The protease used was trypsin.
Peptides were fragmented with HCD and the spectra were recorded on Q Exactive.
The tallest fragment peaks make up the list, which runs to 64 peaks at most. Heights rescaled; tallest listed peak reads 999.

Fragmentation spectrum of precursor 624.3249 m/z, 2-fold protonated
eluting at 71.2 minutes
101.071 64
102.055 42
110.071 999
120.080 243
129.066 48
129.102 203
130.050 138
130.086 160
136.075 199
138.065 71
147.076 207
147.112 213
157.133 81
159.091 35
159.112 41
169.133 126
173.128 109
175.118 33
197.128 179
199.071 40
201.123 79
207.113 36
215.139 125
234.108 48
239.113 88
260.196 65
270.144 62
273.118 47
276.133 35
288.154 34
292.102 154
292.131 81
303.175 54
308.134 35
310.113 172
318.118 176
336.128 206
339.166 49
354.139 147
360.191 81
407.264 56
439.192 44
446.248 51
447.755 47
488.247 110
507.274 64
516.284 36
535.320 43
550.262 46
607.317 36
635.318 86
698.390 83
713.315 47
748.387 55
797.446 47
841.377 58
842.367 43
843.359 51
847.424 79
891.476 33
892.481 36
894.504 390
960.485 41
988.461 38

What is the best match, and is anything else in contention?
DTHPVYQFLK, near certain, 99%

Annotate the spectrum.
101.071 (Q immonium), 110.071 (H immonium), 120.080 (F immonium), 129.102 (y1-H2O), 130.086 (y1-NH3), 136.075 (Y immonium), 147.112 (y1), 169.133 (internal PV-CO), 197.128 (internal PV), 199.071 (b2-H2O), 239.113 (internal TH), 260.196 (y2), 276.133 (internal QF), 336.128 (b3-H2O), 354.139 (b3), 360.191 (internal PVY), 407.264 (y3), 439.192 (internal YQF), 447.755 (y7++), 488.247 (internal PVYQ), 516.284 (y8++), 535.320 (y4), 550.262 (b5), 635.318 (internal PVYQF), 698.390 (y5), 713.315 (b6), 797.446 (y6), 841.377 (b7), 894.504 (y7), 988.461 (b8)

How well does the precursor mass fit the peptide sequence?
The error is +0.5 ppm relative to the theoretical m/z of 624.3246.